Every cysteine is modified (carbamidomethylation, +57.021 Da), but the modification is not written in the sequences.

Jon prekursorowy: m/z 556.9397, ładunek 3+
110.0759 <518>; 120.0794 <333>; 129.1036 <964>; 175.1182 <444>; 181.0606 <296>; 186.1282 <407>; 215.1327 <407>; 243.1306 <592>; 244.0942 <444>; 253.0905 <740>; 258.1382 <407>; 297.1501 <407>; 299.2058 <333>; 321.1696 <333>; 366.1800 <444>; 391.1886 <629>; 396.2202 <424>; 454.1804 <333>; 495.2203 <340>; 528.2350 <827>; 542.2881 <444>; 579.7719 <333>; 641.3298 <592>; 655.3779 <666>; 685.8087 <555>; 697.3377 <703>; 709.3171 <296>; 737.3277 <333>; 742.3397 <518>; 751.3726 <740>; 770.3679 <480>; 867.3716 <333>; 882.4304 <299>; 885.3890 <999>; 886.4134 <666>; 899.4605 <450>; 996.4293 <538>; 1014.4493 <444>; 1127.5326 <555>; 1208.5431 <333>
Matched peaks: y3 (391.19), y4 (528.24), y5 (641.33), y5(2+) (321.17), y6 (770.37), y7 (885.39), y8 (1014.45), y9 (1127.53), y11(2+) (685.81), y12(2+) (742.34), b3 (299.21), b5 (542.29), b6 (655.38), b8 (899.46), b12(2+) (697.34), y1-H2O (129.10), y7-H2O (867.37), y8-H2O (996.43), b8-NH3 (882.43), internal EN (244.09), internal LHD (366.18), internal DELH (495.22)
Peptide candidates:
1) GKIENLEDELHDEK 99%
Elemental formula: C70H113N19O28
Mass error: -1.8 ppm
Bond coverage: 10 of 13
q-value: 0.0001
Precursor neutral mass: 1667.797 Da

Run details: Organism: Arabidopsis thaliana. Digestion enzyme: trypsin. MS used: TripleTOF 5600.